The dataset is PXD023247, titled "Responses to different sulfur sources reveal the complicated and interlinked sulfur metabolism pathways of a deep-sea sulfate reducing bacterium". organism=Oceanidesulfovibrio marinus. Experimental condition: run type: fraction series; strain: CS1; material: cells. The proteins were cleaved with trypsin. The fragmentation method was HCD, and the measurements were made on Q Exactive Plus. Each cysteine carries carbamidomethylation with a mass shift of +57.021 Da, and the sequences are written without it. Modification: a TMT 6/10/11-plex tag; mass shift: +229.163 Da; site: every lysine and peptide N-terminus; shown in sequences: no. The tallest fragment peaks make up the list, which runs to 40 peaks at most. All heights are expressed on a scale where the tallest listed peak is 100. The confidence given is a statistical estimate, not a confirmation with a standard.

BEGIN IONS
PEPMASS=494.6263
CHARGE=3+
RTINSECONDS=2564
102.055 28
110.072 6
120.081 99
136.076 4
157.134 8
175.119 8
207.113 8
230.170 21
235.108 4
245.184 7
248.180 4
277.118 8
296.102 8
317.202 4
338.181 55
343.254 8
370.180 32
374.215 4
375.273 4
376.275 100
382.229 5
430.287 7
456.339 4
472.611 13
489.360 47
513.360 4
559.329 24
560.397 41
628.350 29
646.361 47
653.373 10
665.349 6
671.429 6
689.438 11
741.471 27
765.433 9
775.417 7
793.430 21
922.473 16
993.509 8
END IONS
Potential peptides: {"SLESFEALK": "99%"}
Modifications: only the fixed ones; Mass error: +1.9 ppm; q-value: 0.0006; Observed mass: 1480.857 Da; Order taken from the database: none
Peaks accounted for: {"102.055": "immonium E", "120.081": "immonium F", "207.113": "SF-CO internal", "230.170": "cleaved tag", "235.108": "SF internal", "245.184": "y2^2+", "277.118": "FE internal", "317.202": "b1", "376.275": "y1", "430.287": "b2", "489.360": "y2", "559.329": "b3", "560.397": "y3", "628.350": "b4-H2O", "646.361": "b4", "671.429": "y4-H2O", "689.438": "y4", "765.433": "a5", "775.417": "b5-H2O", "793.430": "b5", "922.473": "b6", "993.509": "b7"}